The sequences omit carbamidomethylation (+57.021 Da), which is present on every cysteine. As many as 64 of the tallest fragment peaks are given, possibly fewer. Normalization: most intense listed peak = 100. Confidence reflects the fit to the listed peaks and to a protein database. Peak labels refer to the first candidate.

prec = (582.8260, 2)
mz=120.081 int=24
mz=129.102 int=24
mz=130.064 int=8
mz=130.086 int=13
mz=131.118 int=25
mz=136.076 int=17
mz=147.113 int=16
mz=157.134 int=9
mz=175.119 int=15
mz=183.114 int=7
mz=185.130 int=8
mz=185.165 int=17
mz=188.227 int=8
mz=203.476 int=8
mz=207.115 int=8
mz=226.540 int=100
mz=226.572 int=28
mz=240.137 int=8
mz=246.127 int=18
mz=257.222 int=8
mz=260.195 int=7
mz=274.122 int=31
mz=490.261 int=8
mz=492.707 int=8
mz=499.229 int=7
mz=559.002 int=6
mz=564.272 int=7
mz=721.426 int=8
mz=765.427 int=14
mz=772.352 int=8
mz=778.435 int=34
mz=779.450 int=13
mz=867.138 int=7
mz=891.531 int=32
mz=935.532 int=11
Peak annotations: y1-H2O (129.10); y1-NH3 (130.09); immonium Y (136.08); y1 (147.11); a2 (246.13); y2 (260.20); b2 (274.12); y7 (721.43); y9 (891.53)
Candidate peptides: {"ICLGAGVAYIK": "99%"}
Theoretical neutral mass: 1163.6373 Da
Mass error: +0.2 ppm
Intensity explained: 29%
Bonds covered: 4 of 10
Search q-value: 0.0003
Measured neutral mass: 1163.637 Da
Stretches of unproven order: I1-C2, L3-G4, A5-Y9

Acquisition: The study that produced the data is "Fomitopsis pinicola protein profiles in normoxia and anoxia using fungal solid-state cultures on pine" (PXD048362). Sample species: Fomitopsis pinicola. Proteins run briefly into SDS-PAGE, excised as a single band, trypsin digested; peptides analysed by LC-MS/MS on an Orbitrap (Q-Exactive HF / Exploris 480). Proteins were proteolysed with trypsin. The spectra were recorded on Orbitrap Exploris 480.